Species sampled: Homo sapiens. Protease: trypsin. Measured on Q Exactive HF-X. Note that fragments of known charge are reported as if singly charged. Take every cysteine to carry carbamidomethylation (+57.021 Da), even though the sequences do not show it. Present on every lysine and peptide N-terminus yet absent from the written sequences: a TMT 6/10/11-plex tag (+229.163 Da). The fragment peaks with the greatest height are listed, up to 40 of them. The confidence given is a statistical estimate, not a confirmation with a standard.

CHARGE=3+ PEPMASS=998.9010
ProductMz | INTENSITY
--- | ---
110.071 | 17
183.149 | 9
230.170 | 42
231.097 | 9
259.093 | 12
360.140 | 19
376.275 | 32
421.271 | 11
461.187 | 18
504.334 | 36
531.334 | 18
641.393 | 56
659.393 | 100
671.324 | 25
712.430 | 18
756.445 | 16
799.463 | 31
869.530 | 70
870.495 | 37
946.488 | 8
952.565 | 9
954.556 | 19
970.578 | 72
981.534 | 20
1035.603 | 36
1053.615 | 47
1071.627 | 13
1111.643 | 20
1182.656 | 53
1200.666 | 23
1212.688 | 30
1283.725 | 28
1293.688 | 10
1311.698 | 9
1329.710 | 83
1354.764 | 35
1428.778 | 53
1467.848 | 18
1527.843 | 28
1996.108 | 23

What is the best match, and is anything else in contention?
SLTQPITTEEVVIAATLQASAHQK
Certainty: 99%

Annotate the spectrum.
imm H = 110.071; intact tag = 230.170; internal TE = 231.097; internal EE = 259.093; internal TEE = 360.140; y1 = 376.275; internal TTEE = 461.187; y2 = 504.334; b3 = 531.334; y3 = 641.393; b4 = 659.393; internal PITTEE = 671.324; y4 = 712.430; b5 = 756.445; y5 = 799.463; b6 = 869.530; y6 = 870.495; b7-18 = 952.565; b7 = 970.578; y7-17 = 981.534; b8-18 = 1053.615; b8 = 1071.627; y8 = 1111.643; b9-18 = 1182.656; b9 = 1200.666; y9 = 1212.688; y10 = 1283.725; b10-18 = 1311.698; b10 = 1329.710; y11 = 1354.764; b11 = 1428.778; y12 = 1467.848; b12 = 1527.843

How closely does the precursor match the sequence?
The deviation from the calculated m/z of 998.9007 is +0.3 ppm.

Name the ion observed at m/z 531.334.
Assignment for m/z 531.334: b3, i.e. the first 3 residues (SLT), charge 1+.